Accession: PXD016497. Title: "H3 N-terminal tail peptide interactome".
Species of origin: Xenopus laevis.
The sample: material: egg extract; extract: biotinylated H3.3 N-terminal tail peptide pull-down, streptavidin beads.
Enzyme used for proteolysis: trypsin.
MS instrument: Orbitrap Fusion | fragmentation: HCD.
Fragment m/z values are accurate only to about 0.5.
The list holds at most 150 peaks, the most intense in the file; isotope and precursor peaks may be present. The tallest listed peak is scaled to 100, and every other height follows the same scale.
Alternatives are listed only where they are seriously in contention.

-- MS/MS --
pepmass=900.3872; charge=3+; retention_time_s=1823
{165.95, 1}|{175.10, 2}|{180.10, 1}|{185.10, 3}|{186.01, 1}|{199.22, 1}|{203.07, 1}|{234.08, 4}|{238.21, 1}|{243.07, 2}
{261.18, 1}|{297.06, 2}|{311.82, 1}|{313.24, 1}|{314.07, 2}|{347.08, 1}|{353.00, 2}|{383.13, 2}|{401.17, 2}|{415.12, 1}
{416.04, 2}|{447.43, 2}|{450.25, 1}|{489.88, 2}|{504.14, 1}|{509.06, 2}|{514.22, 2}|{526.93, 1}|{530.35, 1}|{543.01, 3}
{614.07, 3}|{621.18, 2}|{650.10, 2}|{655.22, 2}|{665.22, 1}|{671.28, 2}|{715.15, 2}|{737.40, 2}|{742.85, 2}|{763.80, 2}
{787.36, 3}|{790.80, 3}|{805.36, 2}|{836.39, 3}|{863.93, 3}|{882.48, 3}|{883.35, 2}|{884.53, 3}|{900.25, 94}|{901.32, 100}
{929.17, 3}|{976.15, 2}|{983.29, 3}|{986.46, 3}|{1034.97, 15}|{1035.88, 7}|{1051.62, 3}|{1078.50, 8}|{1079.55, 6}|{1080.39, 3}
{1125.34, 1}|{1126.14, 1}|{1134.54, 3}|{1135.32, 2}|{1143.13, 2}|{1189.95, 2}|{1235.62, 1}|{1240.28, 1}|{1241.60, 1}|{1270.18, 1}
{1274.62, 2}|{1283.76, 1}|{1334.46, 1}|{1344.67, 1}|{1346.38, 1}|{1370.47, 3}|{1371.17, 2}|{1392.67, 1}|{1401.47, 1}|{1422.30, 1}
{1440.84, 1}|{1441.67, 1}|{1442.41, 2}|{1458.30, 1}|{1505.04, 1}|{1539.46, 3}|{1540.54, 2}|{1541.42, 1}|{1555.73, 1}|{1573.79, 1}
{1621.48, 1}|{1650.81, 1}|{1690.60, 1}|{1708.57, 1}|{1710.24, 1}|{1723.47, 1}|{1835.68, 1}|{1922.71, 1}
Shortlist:
1. ETANQSPDSTEVAEEKMDSEASESK - very strong
Modifications: none | Intensity explained: 14% | Bonds covered: 13 of 24 | Precursor neutral mass: 2698.140 Da | Order not shown by the fragments: E1-N4, S9-E11, V12-E14, E15-K16, M17-D18, S22-E23, S24-K25
Explained peaks:
- a(2), 203.07
- y(2), 234.08
- y(5)²⁺, 261.18
- b(4), 416.04
- y(4), 450.25
- y(5)-NH3, 504.14
- y(6), 650.10
- y(7), 737.40
- y(17)²⁺, 929.17
- y(9), 983.29
- y(18)²⁺, 986.46
- y(19)²⁺, 1034.97
- y(20)²⁺, 1078.50
- b(21)²⁺, 1125.34
- y(11), 1240.28
- b(12)-H2O, 1241.60
- y(14), 1539.46
- y(14) iso1, 1540.54